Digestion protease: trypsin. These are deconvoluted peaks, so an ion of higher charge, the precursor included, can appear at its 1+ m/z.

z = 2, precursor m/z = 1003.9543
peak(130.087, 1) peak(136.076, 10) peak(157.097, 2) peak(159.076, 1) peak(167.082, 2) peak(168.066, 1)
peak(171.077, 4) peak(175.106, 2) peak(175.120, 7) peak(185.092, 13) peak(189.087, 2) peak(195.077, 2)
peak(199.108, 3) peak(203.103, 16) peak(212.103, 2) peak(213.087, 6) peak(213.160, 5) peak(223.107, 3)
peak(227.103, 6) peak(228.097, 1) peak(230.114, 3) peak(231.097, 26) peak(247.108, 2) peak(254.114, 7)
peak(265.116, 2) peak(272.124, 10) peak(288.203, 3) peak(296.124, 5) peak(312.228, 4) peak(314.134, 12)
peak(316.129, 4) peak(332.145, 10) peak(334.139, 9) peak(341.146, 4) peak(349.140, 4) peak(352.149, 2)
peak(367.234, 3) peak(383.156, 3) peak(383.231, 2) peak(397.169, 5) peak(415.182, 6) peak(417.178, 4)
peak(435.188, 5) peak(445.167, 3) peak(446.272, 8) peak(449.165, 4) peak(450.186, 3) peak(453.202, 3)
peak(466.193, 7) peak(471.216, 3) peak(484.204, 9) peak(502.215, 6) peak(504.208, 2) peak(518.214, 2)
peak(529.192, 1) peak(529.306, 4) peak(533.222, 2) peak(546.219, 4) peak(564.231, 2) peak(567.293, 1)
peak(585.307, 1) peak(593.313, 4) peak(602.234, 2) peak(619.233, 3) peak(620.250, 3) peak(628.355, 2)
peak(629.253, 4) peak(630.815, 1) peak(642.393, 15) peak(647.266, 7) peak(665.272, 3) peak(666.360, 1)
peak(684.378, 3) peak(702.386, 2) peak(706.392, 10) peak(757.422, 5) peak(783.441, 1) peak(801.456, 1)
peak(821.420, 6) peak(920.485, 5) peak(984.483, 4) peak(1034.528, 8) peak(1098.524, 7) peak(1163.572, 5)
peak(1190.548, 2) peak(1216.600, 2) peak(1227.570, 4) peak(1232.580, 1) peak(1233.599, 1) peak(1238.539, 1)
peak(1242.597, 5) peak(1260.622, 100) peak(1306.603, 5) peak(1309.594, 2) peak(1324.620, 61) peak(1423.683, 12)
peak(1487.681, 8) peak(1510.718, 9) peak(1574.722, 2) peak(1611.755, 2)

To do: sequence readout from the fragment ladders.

The precursor's neutral mass is 2005.894 Da, given m/z 1003.9543 and charge 2+.

y series | from C-terminus | start H2O + H+ (19.018):
y1 175.120: +156.102 = R
y2 288.203: +113.083 = L/I
y4 446.272: +158.069 = a gap, perhaps A + S, or G + T
y5 593.313: +147.041 = M(+15.99)
y6 706.392: +113.079 = L/I
y7 821.420: +115.028 = D
y8 984.483: +163.063 = Y
y9 1098.524: +114.041 = N
y10 1227.570: +129.046 = E
y11 1324.620: +97.050 = P
y12 1487.681: +163.061 = Y
y13 1574.722: +87.041 = S
Beyond the last y ion, up to the whole peptide (MH+): 432.18 = residues not identified by this step

b series, N-terminal end first, starting from the mass of a proton (1.007):
b2 231.097: +230.090 = a gap, perhaps E + T, or M + V
b3 332.145: +101.048 = T

Between the cleavages of b 332.145 and y 1574.722, by the precursor mass: 101.04 = T

The steps fix [230.090 Da]TTSYPENYDLM(+15.99)[158.069 Da]LR, where a mass stands for residues that they leave open. Mass does not tell L from I, so L stands for either.

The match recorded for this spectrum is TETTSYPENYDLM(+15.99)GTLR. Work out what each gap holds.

230.090: TE, 230.090 by calculation
158.069: GT, 158.069 by calculation
Whole peptide: calculated 2005.894 Da, measured 2005.894.

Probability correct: 99%
Annotation: 1260.622 y11-CH4SO, 1324.620 y11, 231.097 b2, 203.103 a2, 642.393 y6-CH4SO, 314.134 b3-H2O, 1423.683 y12-CH4SO, 706.392 y6, 332.145 b3, 136.076 immonium Y, 334.139 TSY-H2O internal, 1510.718 y13-CH4SO, 446.272 y4, 1034.528 y9-CH4SO, 1487.681 y12, 1098.524 y9, 175.120 y1, 415.182 b4-H2O, 213.087 b2-H2O, 821.420 y7, 502.215 b5-H2O, 1306.603 y11-H2O, 1163.572 y10-CH4SO, 920.485 y8-CH4SO, 757.422 y7-CH4SO, 984.483 y8, 341.146 PEN internal, 1227.570 y10, 593.313 y5, 529.306 y5-CH4SO, 665.272 b6-H2O, 288.203 y2, 453.202 TTSY internal, 619.233 PENYD internal, 1574.722 y13, 352.149 TSY internal, 504.208 YPEN internal